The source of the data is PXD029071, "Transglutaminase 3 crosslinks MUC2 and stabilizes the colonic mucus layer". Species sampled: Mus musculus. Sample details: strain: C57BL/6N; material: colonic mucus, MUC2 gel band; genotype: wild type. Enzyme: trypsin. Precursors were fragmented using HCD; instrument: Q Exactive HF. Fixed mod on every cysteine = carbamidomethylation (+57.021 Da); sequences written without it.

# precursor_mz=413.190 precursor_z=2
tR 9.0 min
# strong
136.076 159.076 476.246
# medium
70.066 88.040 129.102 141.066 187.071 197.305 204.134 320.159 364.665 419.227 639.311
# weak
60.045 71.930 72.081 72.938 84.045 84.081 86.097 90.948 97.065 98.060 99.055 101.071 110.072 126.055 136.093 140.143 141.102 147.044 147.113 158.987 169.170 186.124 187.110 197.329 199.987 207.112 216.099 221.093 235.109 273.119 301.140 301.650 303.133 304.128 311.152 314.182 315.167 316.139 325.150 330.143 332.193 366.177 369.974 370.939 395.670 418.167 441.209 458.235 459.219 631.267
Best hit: DAYGSQGK
Chance of being right: 0.99
Modifications: none
Theoretical neutral mass: 824.3664 Da
Protein's organism: Mus musculus
Termini: one end was not made by the enzyme
Residues the ladder does not order: D1-A2
Matched peaks: 147.113 (y1); 204.134 (y2); 332.193 (y3); 419.227 (y4); 476.246 (y5); 639.311 (y6); 320.159 (y6^2); 187.071 (b2); 129.102 (y1-H2O); 186.124 (y2-H2O); 187.110 (y2-NH3); 314.182 (y3-H2O); 315.167 (y3-NH3); 458.235 (y5-H2O); 459.219 (y5-NH3); 311.152 (y6-H2O^2); 88.040 (a1); 159.076 (a2); 207.112 (int(AY-CO)); 216.099 (int(SQ)); 221.093 (int(YG)); 235.109 (int(AY)); 273.119 (int(GSQ)); 330.143 (int(GSQG)); 60.045 (imm(S)); 84.045 (imm(Q-NH3)); 84.081 (imm(K-NH3)); 101.071 (imm(Q)); 136.076 (imm(Y))